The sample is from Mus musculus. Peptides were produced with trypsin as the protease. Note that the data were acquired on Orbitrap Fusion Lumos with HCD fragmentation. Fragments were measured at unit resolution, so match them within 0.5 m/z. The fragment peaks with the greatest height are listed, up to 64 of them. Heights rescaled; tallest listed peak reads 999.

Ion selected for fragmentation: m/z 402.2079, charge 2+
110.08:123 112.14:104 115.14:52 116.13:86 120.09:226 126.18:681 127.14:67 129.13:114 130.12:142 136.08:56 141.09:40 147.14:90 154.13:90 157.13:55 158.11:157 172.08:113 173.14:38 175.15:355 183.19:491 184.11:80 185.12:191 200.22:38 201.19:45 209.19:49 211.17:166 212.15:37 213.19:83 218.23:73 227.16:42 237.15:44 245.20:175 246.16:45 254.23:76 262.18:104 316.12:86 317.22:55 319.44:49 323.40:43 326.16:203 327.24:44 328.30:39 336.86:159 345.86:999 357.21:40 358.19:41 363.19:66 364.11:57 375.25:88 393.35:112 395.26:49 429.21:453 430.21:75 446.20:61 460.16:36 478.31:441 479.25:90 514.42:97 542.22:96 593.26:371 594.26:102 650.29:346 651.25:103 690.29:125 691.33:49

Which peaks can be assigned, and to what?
{"y1": 175.15, "y3": 375.25, "y4": 478.31, "y5": 593.26, "y6": 690.29, "y6(2+)": 345.86, "b2": 211.17, "b3": 326.16, "b4": 429.21, "y1-H2O": 157.13, "y1-NH3": 158.11, "y3-H2O": 357.21, "y3-NH3": 358.19, "y4-H2O": 460.16, "a2": 183.19, "prec-H2O(2+)": 393.35, "b4 isotope": 430.21, "y4 isotope": 479.25, "y5 isotope": 594.26, "y6 isotope": 691.33}

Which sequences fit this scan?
{"LPDCSLR": "98%"}

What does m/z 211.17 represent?
m/z 211.17 is assigned as b2, that is, the first 2 residues (LP), charge 1+.

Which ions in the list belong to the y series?
y1, y3, y4, y5 and y6.